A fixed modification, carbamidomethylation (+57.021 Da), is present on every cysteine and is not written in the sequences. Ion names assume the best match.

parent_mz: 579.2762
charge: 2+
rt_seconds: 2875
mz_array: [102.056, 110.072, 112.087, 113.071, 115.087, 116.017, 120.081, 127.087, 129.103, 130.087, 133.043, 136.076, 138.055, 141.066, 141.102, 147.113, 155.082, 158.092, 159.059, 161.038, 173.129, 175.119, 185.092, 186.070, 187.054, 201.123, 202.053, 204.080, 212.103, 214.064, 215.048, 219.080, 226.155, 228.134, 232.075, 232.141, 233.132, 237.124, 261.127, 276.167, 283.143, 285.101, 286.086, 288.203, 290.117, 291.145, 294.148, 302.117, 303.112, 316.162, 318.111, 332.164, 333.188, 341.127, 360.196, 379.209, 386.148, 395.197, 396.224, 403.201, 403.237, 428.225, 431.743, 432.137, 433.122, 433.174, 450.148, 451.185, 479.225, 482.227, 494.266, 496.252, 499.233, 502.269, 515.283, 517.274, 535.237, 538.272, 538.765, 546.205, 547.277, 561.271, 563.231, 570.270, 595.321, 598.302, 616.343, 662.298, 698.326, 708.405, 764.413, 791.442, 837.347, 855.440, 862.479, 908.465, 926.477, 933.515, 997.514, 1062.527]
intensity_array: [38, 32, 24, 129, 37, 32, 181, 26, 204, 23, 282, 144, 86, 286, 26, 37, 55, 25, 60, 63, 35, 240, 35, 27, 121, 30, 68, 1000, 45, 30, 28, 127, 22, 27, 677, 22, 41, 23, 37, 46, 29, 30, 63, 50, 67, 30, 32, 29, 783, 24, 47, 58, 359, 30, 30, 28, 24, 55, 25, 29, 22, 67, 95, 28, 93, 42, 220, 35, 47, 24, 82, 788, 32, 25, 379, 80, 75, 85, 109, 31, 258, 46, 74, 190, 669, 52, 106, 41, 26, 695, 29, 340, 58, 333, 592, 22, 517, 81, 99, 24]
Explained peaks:
  175.119 y1 +R
  276.167 y2 +T
  333.188 y3 +G
  496.252 y4 +Y
  595.321 y5 +V
  708.405 y6 +L
  855.440 y7 +M[Oxidation]
  428.225 y7^2
  926.477 y8 +A
  997.514 y9 +A
  232.075 b2 +CA
  303.112 b3 +A
  450.148 b4 +M[Oxidation]
  563.231 b5 +L
  662.298 b6 +V
  158.092 y1-NH3
  316.162 y3-NH3
  479.225 y4-NH3
  791.442 y7-CH4SO
  396.224 y7-CH4SO^2
  862.479 y8-CH4SO
  908.465 y8-H2O
  933.515 y9-CH4SO
  214.064 b2-H2O
  285.101 b3-H2O
  386.148 b4-CH4SO
  432.137 b4-H2O
  499.233 b5-CH4SO
  598.302 b6-CH4SO
  133.043 a1
  204.080 a2
  535.237 a5
  547.277 precursor-CH4SO^2
  570.270 precursor-H2O^2
  219.080 int. AM[Oxidation]
  233.132 int. M[Oxidation]L-CO
  261.127 int. M[Oxidation]L
  290.117 int. AAM[Oxidation]
  332.164 int. AM[Oxidation]L
  360.196 int. M[Oxidation]LV
  403.201 int. AAM[Oxidation]L
  112.087 imm. R-NH3
  136.076 imm. Y
Matches:
  CAAM[Oxidation]LVYGTR, near certain, 99%
PTMs: oxidation on M4 | Elemental formula: C48H80N14O15S2 | Bonds covered: 9 of 9 | Protein's organism: Homo sapiens | Measured neutral mass: 1156.538 Da | Stretches of unproven order: none

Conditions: The sample is from Homo sapiens. The sample: strain: K562; material: nuclear fraction; extract: total protein; method: nanoLC-MS/MS Q Exactive Plus, data-dependent. The enzyme used for digestion was trypsin. Precursor fragmentation: HCD.